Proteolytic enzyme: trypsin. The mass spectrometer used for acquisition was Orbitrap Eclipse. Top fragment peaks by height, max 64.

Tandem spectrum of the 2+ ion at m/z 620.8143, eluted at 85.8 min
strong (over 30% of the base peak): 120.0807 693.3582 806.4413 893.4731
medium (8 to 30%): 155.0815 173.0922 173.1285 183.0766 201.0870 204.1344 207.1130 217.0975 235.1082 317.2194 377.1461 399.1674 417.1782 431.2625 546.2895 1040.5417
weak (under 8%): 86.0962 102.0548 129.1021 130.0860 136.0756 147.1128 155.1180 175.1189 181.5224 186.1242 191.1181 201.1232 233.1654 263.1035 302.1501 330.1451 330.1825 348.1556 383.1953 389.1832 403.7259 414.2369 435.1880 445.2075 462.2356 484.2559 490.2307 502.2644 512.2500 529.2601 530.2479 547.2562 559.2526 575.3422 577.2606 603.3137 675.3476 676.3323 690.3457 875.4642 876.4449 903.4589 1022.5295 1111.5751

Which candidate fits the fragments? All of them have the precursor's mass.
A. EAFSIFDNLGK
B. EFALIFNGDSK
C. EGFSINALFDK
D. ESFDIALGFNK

A, sequence EAFSIFDNLGK. For the b and y ions, the match counts are 14 for A, 4 for B, 2 for C and 2 for D.

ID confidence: high
Assigned peaks: y6 = 693.3582, imm F = 120.0807, y8 = 893.4731, y7 = 806.4413, a2 = 173.0922, y5 = 546.2895, y9 = 1040.5417, b2 = 201.0870, b4-H2O = 417.1782, y4 = 431.2625, b2-H2O = 183.0766, y2 = 204.1344, internal FS-CO = 207.1130, internal FDN = 377.1461, internal SI-CO = 173.1285, internal FS-H2O = 217.0975, y3 = 317.2194, internal FS = 235.1082, imm L/I = 86.0962, internal IFDN = 490.2307, b3-H2O = 330.1451, y1-H2O = 129.1021, b3 = 348.1556, y6-NH3 = 676.3323, y8-H2O = 875.4642, y1 = 147.1128, internal SI = 201.1232, y5-NH3 = 529.2601, b4 = 435.1880, internal FD = 263.1035, y6-H2O = 675.3476, y4-NH3 = 414.2369, a1 = 102.0548, y2-H2O = 186.1242, y9-H2O = 1022.5295, y1-NH3 = 130.0860, y8-NH3 = 876.4449, y10 = 1111.5751, y7²⁺ = 403.7259